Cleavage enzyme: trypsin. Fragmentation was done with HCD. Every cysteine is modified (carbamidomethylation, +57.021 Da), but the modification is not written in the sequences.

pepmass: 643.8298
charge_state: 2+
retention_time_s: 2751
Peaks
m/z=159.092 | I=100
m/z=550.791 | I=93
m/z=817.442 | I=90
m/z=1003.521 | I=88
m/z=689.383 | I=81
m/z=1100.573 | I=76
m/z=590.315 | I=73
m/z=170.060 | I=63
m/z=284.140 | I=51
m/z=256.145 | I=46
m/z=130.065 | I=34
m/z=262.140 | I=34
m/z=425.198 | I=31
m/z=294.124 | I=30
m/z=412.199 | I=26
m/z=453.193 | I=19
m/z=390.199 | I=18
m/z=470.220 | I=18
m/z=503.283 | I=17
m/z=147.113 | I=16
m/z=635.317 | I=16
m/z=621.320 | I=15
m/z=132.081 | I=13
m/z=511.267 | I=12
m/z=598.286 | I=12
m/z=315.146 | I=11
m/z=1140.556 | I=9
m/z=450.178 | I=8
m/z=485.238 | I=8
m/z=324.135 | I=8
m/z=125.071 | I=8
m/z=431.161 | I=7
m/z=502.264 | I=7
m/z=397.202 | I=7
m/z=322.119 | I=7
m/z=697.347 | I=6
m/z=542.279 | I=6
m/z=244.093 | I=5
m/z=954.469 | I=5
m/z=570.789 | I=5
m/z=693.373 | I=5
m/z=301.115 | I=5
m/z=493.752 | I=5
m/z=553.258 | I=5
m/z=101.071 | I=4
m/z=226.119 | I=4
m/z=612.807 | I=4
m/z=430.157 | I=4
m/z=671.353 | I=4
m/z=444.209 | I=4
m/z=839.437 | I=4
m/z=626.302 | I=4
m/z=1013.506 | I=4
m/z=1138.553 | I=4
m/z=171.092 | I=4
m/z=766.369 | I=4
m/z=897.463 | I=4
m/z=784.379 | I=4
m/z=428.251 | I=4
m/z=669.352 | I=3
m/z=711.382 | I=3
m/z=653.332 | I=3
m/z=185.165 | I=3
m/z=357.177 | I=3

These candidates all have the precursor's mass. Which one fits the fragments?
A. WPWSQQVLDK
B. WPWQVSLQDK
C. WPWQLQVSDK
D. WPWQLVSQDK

Best fit: B
Matches (b and y ions) = 10 for A, 17 for B, 12 for C and 14 for D.

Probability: 99%
Marked peaks: 101.071 -> imm(Q), 147.113 -> y1, 159.092 -> imm(W), 244.093 -> internal-QD, 256.145 -> a2, 262.140 -> y2, 284.140 -> b2, 315.146 -> internal-WQ, 357.177 -> internal-LQD, 390.199 -> y3, 412.199 -> internal-PWQ, 428.251 -> internal-QVSL, 444.209 -> internal-SLQD, 470.220 -> b3, 493.752 -> y8-NH3²⁺, 502.264 -> y8²⁺, 503.283 -> y4, 511.267 -> internal-PWQV, 542.279 -> y9-NH3²⁺, 550.791 -> y9²⁺, 590.315 -> y5, 635.317 -> prec-NH3²⁺, 669.352 -> a5, 689.383 -> y6, 697.347 -> b5, 711.382 -> internal-PWQVSL, 766.369 -> b6-H2O, 784.379 -> b6, 817.442 -> y7, 897.463 -> b7, 1003.521 -> y8, 1100.573 -> y9, 1140.556 -> b9